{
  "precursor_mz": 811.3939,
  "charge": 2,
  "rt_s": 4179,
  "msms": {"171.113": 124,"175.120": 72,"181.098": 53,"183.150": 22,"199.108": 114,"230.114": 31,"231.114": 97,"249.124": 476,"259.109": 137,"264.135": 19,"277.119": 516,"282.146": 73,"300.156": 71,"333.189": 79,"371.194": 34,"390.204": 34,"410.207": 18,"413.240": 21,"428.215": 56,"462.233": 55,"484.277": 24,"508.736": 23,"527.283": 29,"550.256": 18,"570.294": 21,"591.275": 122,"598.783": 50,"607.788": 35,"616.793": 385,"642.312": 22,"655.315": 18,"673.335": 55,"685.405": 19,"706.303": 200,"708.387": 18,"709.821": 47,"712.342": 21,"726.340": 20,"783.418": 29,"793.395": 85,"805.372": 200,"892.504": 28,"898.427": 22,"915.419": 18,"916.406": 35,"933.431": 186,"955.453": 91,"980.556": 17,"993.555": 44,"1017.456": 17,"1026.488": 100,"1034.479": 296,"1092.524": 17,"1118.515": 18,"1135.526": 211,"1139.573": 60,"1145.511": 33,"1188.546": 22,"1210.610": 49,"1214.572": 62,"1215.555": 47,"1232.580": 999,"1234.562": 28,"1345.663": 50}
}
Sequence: EFLPTTQVDEEGTR
ID confidence: 99%
Mods: none
Molecular formula: C69H108N18O27
Monoisotopic mass: 1620.7631 Da
Mass error: +6.2 ppm
Bond coverage: 11 of 13
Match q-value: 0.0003
Marked peaks:
y1+ 175.120
y3+ 333.189
y4+ 462.233
y5+ 591.275
y6+ 706.303
y7+ 805.372
y8+ 933.431
y9+ 1034.479
y10+ 1135.526
y11+ 1232.580
y11++ 616.793
y12+ 1345.663
y12++ 673.335
b2+ 277.119
b3+ 390.204
y8-H2O+ 915.419
y8-NH3+ 916.406
y9-NH3+ 1017.456
y9-H2O++ 508.736
y11-H2O+ 1214.572
y11-NH3+ 1215.555
y11-H2O++ 607.788
b2-H2O+ 259.109
b5-H2O+ 570.294
a2+ 249.124
internal-PT-CO 171.113
internal-PT-H2O 181.098
internal-PT 199.108
internal-TQ 230.114
internal-PTT-H2O 282.146
internal-PTT 300.156
internal-LPTT 413.240
internal-PTTQ 428.215
internal-PTTQV 527.283
internal-PTTQVD 642.312

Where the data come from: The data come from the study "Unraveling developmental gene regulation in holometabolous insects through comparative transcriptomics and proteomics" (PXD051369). The analysed material came from Bombyx mori. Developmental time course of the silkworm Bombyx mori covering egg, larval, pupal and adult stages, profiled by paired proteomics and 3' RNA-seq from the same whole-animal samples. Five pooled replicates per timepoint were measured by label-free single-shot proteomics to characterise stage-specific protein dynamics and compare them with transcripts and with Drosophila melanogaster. Experimental condition: material: whole animal; time: pupa, day 3 post-pupation; stage: pupa. Proteolysis was carried out with trypsin. Fragmentation was carried out by HCD, with Orbitrap Exploris 480 as the instrument.